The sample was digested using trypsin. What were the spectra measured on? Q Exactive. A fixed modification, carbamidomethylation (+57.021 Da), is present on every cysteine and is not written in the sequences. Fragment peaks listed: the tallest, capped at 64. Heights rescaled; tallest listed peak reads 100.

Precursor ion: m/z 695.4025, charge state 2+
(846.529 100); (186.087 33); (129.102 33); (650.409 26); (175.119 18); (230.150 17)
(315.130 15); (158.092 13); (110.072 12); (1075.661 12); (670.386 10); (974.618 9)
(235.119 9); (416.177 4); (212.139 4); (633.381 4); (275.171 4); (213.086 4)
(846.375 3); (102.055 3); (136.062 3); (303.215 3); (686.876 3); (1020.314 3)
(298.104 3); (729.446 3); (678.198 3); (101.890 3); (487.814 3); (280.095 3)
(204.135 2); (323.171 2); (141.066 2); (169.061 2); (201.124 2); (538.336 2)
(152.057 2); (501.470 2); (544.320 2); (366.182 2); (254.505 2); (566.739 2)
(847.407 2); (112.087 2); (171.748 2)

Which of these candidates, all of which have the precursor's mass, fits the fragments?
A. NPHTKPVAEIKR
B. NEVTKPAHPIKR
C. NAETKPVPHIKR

Answer: C

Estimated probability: 0.99
Annotation:
- Imm-E, 102.055
- Imm-H, 110.072
- Imm-R-17, 112.087
- a2, 158.092
- b2-17, 169.061
- y1, 175.119
- b2, 186.087
- int(TK-18), 212.139
- int(TK), 230.150
- int(PH), 235.119
- b3-17, 298.104
- y2, 303.215
- b3, 315.130
- b4, 416.177
- y8^2, 487.814
- y9^2, 538.336
- int(PVPHI), 544.320
- y5-17, 633.381
- y5, 650.409
- y7, 846.529
- y8, 974.618
- y9, 1075.661